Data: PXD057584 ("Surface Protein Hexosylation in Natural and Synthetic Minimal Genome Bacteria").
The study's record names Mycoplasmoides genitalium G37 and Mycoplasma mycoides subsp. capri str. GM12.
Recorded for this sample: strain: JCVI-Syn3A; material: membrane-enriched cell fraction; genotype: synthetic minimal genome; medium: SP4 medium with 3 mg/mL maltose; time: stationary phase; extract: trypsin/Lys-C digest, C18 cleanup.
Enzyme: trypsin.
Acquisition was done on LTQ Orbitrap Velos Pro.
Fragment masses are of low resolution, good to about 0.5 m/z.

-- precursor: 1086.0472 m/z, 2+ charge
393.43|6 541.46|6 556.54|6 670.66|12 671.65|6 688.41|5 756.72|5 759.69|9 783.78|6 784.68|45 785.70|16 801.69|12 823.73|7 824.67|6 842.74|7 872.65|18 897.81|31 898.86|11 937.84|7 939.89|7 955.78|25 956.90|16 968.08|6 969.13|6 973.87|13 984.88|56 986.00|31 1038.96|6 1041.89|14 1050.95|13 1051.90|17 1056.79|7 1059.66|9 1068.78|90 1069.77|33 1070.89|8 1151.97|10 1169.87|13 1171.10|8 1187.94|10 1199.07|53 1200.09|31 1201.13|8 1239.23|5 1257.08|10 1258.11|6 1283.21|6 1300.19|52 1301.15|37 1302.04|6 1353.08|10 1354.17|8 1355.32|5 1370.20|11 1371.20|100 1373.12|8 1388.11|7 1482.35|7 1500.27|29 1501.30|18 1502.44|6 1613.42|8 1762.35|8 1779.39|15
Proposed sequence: ISQDDLEATITSLNNYFVK (confidence 0.99)
Mods: none
Theoretical neutral mass: 2170.0794 Da
Precursor error: +0.2 ppm
Cleavages seen: 10 of 18
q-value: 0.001
Protein match: Energy-coupling factor transporter ATP-binding protein EcfA1 (ecfA1, Q6MSQ1)
Position in protein: 15-33
Order not shown by the fragments: I1-L6, I10-T11, F17-K19
Ion assignments: y3 = 393.43; b5-H2O = 541.46; y4 = 556.54; y5 = 670.66; y5 iso1 = 671.65; b7-H2O = 783.78; y6 = 784.68; y6 iso1 = 785.70; b7 = 801.69; b8 = 872.65; y7 = 897.81; y7 iso1 = 898.86; b9-H2O = 955.78; b9-H2O iso1 = 956.90; b9 = 973.87; y8 = 984.88; y8 iso1 = 986.00; b10-H2O or y9-NH3 = 1068.78; b11-H2O = 1169.87; b11 = 1187.94; y10 = 1199.07; y10 iso1 = 1200.09; b12-H2O = 1257.08; b12-H2O iso1 = 1258.11; y12-H2O = 1353.08; y12-H2O iso1 = 1354.17; y12 = 1371.20; b13 = 1388.11; y13 = 1500.27; y13 iso1 = 1501.30